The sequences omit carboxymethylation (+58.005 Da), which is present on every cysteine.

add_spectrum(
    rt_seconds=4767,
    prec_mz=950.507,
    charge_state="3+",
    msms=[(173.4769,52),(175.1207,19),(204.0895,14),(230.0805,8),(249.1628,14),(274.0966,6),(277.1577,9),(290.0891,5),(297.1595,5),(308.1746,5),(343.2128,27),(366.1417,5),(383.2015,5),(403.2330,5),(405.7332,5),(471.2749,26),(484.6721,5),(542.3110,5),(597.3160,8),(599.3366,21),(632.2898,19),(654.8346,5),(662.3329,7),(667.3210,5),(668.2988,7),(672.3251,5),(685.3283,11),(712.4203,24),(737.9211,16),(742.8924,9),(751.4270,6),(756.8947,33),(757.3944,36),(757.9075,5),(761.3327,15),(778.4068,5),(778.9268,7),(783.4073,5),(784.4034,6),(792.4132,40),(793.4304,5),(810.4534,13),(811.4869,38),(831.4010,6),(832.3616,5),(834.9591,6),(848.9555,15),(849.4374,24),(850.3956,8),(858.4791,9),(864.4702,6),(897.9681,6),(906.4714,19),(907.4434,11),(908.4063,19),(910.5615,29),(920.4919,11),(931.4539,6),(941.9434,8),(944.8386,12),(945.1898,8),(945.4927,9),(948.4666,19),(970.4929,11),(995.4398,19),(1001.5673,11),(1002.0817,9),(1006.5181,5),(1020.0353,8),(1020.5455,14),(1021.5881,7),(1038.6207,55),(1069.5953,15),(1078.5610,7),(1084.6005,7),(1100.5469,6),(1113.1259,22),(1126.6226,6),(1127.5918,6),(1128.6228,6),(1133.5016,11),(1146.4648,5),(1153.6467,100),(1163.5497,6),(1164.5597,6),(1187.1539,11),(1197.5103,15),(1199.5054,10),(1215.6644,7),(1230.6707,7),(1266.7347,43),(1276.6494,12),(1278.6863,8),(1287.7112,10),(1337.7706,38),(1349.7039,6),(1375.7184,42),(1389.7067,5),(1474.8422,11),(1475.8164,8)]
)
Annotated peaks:
y1 +R 175.12
y5 471.27
y6 +A 542.31
y7 +G 599.34
y8 +L 712.42
y9 +V 811.49
y10 +V 910.56
y11 +Q 1038.62
y12 +N[Deamidated] 1153.65
y13 +I 1266.73
y14 +A 1337.77
y15 +H 1474.84
y15^2+ 737.92
y23^2+ 1113.13
b2 +YL 277.16
b8 948.47
b12 1276.65
b13 +V 1375.72
b14^2+ +H 756.89
b15^2+ +A 792.41
b16^2+ +I 848.96
b17^2+ +N[Deamidated] 906.47
b18^2+ +Q 970.49
b19^2+ +V 1020.04
y11-NH3 1021.59
y26-NH3^2+ 1278.69
b15-H2O^2+ 783.41
a2 249.16
p-NH3^3+ 944.84
internal GAPA 297.16
internal VHA 308.17
b14^2+ iso1 757.39
b19^2+ iso1 1020.55
ID: YLNSFSHVGTGIVHAIN[Deamidated]QVVLGAPAGAR, probability 0.99
PTMs: deamidation on N17; Formula: C128H201N37O37; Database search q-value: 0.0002; Order not shown by the fragments: Y1-L2, N3-F5, S6-V8, G9-I12, P24-A27

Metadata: The sample derives from Sus scrofa. The sample: material: small intestinal submucosa; treatment: decellularized (commercial). The peptides result from digestion with trypsin. Spectra from Orbitrap Fusion.